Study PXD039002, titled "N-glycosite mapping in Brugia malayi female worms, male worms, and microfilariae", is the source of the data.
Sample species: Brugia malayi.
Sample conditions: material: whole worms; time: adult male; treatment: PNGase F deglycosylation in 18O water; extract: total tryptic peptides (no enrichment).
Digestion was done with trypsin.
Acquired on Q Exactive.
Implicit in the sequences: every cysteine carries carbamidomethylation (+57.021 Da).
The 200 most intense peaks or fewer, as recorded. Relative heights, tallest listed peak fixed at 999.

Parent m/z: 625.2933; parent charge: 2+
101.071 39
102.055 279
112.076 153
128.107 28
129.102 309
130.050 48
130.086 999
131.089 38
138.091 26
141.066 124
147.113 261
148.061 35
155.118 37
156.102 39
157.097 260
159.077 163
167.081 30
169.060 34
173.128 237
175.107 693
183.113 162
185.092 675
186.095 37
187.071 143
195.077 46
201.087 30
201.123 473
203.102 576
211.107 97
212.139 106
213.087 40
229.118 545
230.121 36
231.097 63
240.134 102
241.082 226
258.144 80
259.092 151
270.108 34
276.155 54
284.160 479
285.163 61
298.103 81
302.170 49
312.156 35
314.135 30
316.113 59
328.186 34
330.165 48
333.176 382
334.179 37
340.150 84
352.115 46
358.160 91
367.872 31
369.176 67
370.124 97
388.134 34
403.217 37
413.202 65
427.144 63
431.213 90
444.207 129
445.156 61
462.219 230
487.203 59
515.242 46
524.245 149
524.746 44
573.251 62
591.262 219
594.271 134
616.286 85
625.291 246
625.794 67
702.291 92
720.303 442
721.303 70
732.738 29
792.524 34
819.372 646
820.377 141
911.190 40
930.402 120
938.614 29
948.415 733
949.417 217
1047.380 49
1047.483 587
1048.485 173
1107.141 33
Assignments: 102.06 = immonium E, 129.10 = y1-H2O, 130.09 = y1-NH3, 131.09 = y1-NH3 iso1, 147.11 = y1, 159.08 = internal EG-CO, 169.06 = internal EG-H2O, 173.13 = internal TV-CO, 175.11 = a2, 183.11 = internal TV-H2O, 185.09 = b2-H2O, 186.10 = b2-H2O iso1, 187.07 = internal EG, 201.12 = internal TV, 203.10 = b2, 211.11 = internal VE-H2O, 229.12 = internal VE, 230.12 = internal VE iso1, 231.10 = internal EE-CO, 241.08 = internal EE-H2O, 258.14 = y2-H2O, 259.09 = internal EE, 276.16 = y2, 284.16 = b3-H2O, 285.16 = b3-H2O iso1, 298.10 = internal EEG-H2O, 302.17 = b3, 312.16 = internal TVE-H2O, 316.11 = internal EEG, 328.19 = internal VEV, 330.17 = internal TVE, 333.18 = y3, 334.18 = y3 iso1, 340.15 = internal EVE-H2O, 358.16 = internal EVE, 370.12 = internal EEE-H2O, 388.13 = internal EEE, 403.22 = a4, 413.20 = b4-H2O, 431.21 = b4, 444.21 = y4-H2O, 445.16 = internal EEEG, 462.22 = y4, 487.20 = internal EVEE, 515.24 = y9-H2O++, 524.25 = y9++, 524.75 = y9++ iso1, 573.25 = y5-H2O, 591.26 = y5, 616.29 = precursor-H2O++, 625.29 = precursor++, 625.79 = precursor++ iso1, 702.29 = y6-H2O, 720.30 = y6, 721.30 = y6 iso1, 819.37 = y7, 820.38 = y7 iso1, 930.40 = y8-H2O, 948.42 = y8, 949.42 = y8 iso1, 1047.48 = y9, 1048.49 = y9 iso1
Best hit: TTVEVEEEGEK, probability 0.99
Modifications: none; Mass error: -0.1 ppm; Protein: Uncharacterized protein (Bm10580, A0A4E9FNS9); Residues: 227-237; Species: Brugia malayi; Observed mass: 1248.572 Da; Order taken from the database: none